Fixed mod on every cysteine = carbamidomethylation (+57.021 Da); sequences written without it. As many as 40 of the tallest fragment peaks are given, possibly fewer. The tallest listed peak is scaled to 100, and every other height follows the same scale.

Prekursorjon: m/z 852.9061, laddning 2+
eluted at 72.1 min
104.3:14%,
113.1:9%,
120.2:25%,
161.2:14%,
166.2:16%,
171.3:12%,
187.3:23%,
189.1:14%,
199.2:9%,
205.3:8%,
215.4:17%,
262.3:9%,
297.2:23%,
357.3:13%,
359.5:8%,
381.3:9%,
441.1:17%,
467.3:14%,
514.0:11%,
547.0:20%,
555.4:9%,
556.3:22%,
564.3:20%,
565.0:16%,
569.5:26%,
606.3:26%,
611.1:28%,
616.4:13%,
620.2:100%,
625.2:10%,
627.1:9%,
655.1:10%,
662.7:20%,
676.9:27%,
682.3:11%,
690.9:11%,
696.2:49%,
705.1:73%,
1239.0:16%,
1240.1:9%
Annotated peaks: {"104.3": "imm. M", "120.2": "imm. F", "166.2": "y(1)", "171.3": "a(2)", "199.2": "b(2)", "297.2": "y(2)", "357.3": "b(4)", "467.3": "y(4)", "620.2": "b(11)^2", "696.2": "b(13)-H2O^2", "705.1": "b(13)^2"}
Peptide call: TPGTWSHITEQIGMF
Confidence in the match: 99%
Matched intensity: 44% | Bonds covered: 5 of 14 | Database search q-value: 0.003 | Species: Mus musculus | Order not shown by the fragments: T1-P2, G3-T4, W5-Q11, I12-G13

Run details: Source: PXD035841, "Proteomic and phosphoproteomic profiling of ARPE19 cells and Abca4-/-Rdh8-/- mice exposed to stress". The study's record names Homo sapiens and Mus musculus. Conditions of this sample: genotype: Abca4-/-Rdh8-/- double knockout; material: retina. Enzymatic digestion was performed using trypsin. Instrument: Orbitrap Fusion Lumos (fragmentation by HCD). Fragments were measured at unit resolution, so match them within 0.5 m/z.